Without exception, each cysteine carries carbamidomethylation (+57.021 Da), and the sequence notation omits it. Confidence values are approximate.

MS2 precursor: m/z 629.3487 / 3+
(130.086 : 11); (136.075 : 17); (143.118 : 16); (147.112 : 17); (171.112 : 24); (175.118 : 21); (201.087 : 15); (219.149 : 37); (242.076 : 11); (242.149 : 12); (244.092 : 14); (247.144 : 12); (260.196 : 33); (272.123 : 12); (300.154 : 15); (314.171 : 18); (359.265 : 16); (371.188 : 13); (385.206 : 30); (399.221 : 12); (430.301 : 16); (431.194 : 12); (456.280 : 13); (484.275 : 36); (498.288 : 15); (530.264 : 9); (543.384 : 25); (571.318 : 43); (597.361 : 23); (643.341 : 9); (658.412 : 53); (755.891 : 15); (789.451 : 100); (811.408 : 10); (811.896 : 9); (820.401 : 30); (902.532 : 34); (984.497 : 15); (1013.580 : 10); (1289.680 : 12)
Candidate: VAAELIGSDQLMDLAVLK
Estimated confidence: 99%
Next best: none
Molecular formula: C83H144N20O27S
Monoisotopic mass: 1885.0231 Da
Precursor error: +0.6 ppm
Share of listed intensity explained: 71%
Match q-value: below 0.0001
Residues the ladder does not order: V1-A2, G7-Q10
Matched peaks:
mz,ion
147.11,y1 +K
260.20,y2 +L
359.27,y3 +V
430.30,y4 +A
543.38,y5 +L
658.41,y6 +D
789.45,y7 +M
902.53,y8 +L
1289.68,y12
171.11,b2 +VA
242.15,b3 +A
371.19,b4 +E
484.28,b5 +L
597.36,b6 +I
984.50,b10
130.09,y1-NH3
143.12,a2
456.28,a5
201.09,internal AE
244.09,internal DQ
272.12,internal AAE
300.15,internal DLA
314.17,internal AEL
385.21,internal AAEL
399.22,internal DLAV
431.19,internal MDLA

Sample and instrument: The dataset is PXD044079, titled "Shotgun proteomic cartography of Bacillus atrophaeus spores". organism=Bacillus atrophaeus ATCC 9372. Sample conditions: strain: ATCC 9372; material: spores; extract: SDS-PAGE single band, trypsin digest. The proteins had been digested by trypsin. Which instrument? Q Exactive HF.